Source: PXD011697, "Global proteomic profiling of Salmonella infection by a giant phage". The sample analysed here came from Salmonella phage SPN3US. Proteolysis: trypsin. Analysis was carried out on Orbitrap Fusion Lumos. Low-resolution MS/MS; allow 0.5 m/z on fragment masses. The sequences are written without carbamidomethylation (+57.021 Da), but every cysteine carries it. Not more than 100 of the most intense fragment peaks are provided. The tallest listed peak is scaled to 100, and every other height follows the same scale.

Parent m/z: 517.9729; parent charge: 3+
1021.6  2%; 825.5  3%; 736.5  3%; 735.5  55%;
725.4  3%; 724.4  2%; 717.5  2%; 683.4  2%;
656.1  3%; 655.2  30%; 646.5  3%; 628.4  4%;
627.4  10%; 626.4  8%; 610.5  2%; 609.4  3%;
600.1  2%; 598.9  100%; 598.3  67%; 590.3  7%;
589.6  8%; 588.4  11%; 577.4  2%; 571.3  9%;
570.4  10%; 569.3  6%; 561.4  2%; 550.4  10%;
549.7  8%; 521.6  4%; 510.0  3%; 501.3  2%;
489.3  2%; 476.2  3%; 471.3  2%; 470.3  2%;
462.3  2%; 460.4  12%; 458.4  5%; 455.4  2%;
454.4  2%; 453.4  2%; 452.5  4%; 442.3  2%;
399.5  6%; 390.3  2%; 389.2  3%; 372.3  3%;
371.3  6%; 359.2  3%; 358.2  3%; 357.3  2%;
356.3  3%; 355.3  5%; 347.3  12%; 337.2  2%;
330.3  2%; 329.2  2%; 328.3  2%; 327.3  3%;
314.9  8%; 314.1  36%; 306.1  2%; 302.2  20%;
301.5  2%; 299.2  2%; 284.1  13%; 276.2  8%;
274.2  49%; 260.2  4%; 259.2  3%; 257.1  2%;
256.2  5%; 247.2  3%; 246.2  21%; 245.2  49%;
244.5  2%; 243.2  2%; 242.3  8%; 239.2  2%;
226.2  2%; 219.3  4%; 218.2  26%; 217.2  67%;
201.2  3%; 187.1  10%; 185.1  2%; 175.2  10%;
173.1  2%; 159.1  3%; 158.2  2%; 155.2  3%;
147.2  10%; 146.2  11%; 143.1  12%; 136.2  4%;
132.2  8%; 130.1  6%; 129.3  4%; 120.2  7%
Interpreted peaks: y1 at 175.2, y2 at 274.2, y5 at 626.4, y5(2+) at 314.1, y10(2+) at 549.7, y11(2+) at 598.3, b2 at 245.2, b3 at 358.2, a2 at 217.2, imm F at 120.2
ID: (+26)-AFLPGSLVDVRPVR, probability 65%
Observed mass: 1550.897 Da